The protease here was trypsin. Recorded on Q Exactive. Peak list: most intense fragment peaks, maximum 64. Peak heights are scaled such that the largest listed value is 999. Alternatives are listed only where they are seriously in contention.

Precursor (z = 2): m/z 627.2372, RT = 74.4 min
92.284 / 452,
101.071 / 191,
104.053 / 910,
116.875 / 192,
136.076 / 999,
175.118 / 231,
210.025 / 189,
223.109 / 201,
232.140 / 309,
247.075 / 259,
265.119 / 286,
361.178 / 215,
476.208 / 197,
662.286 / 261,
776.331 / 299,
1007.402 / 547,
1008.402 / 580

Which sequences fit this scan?
MDAC[Carbamidomethyl]NWDEGR
Match probability: 99%
Runners-up: n/a

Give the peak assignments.
y(1) 175.118; y(2) 232.140; y(3) 361.178; y(4) 476.208; y(5) 662.286; y(6) 776.331; y(8) 1007.402; b(2) 247.075; imm. M 104.053; y(8) M+1 1008.402